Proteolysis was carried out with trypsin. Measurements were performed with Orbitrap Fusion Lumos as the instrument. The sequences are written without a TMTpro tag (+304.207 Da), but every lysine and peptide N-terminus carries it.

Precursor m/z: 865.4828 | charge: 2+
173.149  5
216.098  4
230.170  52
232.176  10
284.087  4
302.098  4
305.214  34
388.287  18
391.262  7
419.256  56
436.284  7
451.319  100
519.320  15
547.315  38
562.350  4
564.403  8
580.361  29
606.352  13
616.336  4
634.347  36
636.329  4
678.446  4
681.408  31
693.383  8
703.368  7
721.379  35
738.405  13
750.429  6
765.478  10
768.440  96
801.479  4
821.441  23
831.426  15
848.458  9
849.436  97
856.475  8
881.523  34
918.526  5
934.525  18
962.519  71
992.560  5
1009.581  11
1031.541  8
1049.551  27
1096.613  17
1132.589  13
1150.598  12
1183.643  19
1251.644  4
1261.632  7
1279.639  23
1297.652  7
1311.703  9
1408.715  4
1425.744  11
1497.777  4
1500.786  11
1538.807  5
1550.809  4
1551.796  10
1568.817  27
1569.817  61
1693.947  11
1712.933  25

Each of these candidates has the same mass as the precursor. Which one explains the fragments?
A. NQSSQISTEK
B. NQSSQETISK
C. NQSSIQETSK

Pick A, NQSSQISTEK. Matching the b and y ions to the spectrum gives 18 for A, 12 for B and 12 for C.

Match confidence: confident
Fragment ions:
y1	451.319
b5	849.436
y4	768.440
b6	962.519
b1	419.256
b2	547.315
b3	634.347
b4	721.379
intact tag	305.214
y5	881.523
y3	681.408
y2	580.361
b7	1049.551
b9	1279.639
a5	821.441
y8	1183.643
a6	934.525
y7	1096.613
b5-H2O	831.426
a2	519.320
b8-H2O	1132.589
a3	606.352
b8	1150.598
y6	1009.581
y9	1311.703
precursor-H2O^2	856.475
b7-H2O	1031.541
a4	693.383
a1	391.262
b9-H2O	1261.632
b4-H2O	703.368
y4-H2O	750.429
y6-NH3	992.560
y2-H2O	562.350
b3-H2O	616.336
a9	1251.644
internal QS	216.098